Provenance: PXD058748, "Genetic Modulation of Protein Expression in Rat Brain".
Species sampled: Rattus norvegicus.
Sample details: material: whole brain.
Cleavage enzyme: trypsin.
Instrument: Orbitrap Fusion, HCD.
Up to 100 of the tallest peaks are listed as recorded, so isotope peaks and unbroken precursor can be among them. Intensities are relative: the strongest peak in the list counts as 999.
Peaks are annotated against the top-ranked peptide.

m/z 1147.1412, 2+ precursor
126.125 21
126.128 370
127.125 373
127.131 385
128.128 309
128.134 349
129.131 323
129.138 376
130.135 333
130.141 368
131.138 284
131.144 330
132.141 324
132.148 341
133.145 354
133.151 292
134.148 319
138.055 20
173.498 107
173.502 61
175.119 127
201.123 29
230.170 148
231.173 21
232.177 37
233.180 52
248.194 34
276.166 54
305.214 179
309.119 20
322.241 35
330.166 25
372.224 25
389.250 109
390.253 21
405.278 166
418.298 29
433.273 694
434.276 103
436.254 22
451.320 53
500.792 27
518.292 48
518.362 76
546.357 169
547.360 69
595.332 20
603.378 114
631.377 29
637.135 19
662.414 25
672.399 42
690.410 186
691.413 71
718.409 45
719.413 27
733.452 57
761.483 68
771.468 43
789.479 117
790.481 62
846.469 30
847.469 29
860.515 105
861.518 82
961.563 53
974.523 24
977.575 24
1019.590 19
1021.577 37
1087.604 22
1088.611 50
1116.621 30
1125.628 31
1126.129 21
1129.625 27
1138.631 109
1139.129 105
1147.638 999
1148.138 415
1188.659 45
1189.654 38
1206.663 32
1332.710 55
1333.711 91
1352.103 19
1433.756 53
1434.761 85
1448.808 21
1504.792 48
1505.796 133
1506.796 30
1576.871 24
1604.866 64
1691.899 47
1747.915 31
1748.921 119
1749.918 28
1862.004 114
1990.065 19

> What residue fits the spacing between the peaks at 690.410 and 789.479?
The separation is 99.069, consistent with valine (V) at residue mass 99.068.

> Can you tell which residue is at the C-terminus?
Arginine (R).

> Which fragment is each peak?
126.125: reporter ion
126.128: reporter ion
127.125: reporter ion
127.131: reporter ion
128.128: reporter ion
128.134: reporter ion
129.131: reporter ion
129.138: reporter ion
130.135: reporter ion
130.141: reporter ion
131.138: reporter ion
131.144: reporter ion
132.141: reporter ion
132.148: reporter ion
133.145: reporter ion
133.151: reporter ion
134.148: reporter ion
175.119: y1
201.123: int SL
276.166: y2
305.214: whole tag
330.166: int SLE
372.224: y3-NH3
389.250: y3
390.253: y3 iso1
405.278: a1
433.273: b1
434.276: b1 iso1
518.292: y4
518.362: a2
546.357: b2
547.360: b2 iso1
603.378: b3
631.377: y5
662.414: a4
672.399: b4-H2O
690.410: b4
691.413: b4 iso1
718.409: y6
719.413: y6 iso1
761.483: a5
771.468: b5-H2O
789.479: b5
790.481: b5 iso1
846.469: y7
847.469: y7 iso1
860.515: b6
861.518: b6 iso1
961.563: b7
974.523: y8
1087.604: y9
1138.631: precursor-NH3(2+)
1139.129: precursor-NH3(2+) iso1
1188.659: y10
1189.654: y10 iso1
1206.663: b10
1332.710: y12
1433.756: y13
1434.761: y13 iso1
1504.792: y14
1747.915: y17

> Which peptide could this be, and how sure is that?
[+304.2071]-QLGSVATGSTLQQSLELTR [high, 99%]

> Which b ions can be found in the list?
b1, b2, b3, b4, b5, b6, b7 and b10.

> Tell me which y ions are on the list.
y1, y2, y3, y4, y5, y6, y7, y8, y9, y10, y12, y13, y14 and y17.